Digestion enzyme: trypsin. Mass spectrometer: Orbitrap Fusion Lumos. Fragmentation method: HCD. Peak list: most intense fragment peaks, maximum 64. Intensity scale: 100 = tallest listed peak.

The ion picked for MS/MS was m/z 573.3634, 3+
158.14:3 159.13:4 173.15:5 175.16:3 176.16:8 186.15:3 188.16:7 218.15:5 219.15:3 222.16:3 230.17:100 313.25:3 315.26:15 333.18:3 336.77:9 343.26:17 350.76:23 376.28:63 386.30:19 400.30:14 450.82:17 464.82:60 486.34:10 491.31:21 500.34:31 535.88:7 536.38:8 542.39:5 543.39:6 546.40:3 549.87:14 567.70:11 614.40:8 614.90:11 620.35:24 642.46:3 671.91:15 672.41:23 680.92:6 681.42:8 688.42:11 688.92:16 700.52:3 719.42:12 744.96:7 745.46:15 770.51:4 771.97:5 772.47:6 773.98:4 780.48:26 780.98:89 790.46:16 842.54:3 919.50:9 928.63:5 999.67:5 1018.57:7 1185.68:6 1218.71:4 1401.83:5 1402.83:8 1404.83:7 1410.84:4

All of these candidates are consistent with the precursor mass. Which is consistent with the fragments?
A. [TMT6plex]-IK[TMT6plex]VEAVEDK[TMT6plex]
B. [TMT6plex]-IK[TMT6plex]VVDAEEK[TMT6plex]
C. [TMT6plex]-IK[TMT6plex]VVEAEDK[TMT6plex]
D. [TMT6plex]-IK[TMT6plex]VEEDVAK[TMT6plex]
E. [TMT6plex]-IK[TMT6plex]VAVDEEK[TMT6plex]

A
Ion matches (b and y): 19 for A, 9 for B, 13 for C, 12 for D and 9 for E.

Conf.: very high
Peak labels:
  230.17 whole tag
  315.26 a1
  343.26 b1
  350.76 b2++
  376.28 y1
  400.30 b3++
  464.82 b4++
  491.31 y2
  500.34 b5++
  549.87 b6++
  614.40 b7++
  614.90 b7++ 13C
  620.35 y3
  671.91 b8++
  672.41 b8++ 13C
  688.42 y8++
  688.92 y8++ 13C
  700.52 b2
  719.42 y4
  790.46 y5
  919.50 y6
  928.63 b4
  999.67 b5
  1018.57 y7